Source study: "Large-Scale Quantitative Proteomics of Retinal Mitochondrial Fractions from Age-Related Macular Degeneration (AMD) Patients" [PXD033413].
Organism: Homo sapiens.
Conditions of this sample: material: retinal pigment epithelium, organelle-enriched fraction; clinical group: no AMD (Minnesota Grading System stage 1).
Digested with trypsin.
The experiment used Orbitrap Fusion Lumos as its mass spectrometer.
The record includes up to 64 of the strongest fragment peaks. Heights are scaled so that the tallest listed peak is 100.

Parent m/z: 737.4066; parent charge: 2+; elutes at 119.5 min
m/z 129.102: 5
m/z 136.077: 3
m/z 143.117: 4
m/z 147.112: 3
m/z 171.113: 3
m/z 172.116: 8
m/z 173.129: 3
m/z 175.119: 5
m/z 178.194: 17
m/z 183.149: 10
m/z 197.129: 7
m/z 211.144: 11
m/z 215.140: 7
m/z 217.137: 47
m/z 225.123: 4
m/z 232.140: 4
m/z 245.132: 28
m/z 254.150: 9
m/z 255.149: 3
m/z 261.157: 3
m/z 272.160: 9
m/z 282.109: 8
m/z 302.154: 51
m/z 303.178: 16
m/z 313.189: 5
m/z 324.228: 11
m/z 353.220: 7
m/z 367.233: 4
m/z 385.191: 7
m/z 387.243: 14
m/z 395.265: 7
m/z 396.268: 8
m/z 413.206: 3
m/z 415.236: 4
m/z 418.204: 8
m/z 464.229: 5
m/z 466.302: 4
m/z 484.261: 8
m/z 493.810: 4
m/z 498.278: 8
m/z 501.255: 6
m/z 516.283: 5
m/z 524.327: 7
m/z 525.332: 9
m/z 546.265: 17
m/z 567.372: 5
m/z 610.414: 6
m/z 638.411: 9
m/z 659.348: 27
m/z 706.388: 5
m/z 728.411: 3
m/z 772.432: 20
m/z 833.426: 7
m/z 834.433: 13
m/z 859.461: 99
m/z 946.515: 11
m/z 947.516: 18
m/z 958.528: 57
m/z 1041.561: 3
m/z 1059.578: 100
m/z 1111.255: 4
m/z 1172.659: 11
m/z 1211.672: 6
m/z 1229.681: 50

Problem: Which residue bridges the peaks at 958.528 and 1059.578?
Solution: Difference 101.050, in line with threonine (T) (residue mass 101.048).

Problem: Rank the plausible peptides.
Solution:
- MLGLTVSLIQDAGR, probability 0.99

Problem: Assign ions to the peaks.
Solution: 143.117 is int(LG-CO) | 171.113 is int(LG) | 175.119 is y1 | 197.129 is int(LT-H2O) | 215.140 is int(LT) | 217.137 is a2 | 232.140 is y2 | 245.132 is b2 | 254.150 is int(GLT-H2O) | 272.160 is int(GLT) | 302.154 is b3 | 303.178 is y3 | 387.243 is a4 | 415.236 is b4 | 418.204 is y4 | 498.278 is b5-H2O | 516.283 is b5 | 546.265 is y5 | 659.348 is y6 | 728.411 is parent-H2O²⁺ | 772.432 is y7 | 859.461 is y8 | 958.528 is y9 | 1041.561 is y10-H2O | 1059.578 is y10 | 1172.659 is y11 | 1211.672 is y12-H2O | 1229.681 is y12
Another precursor seems to contribute: DSPLLLQQISAMR (2+), giving 413.206 is b4 | 464.229 is y4 | 833.426 is y7 | 946.515 is y8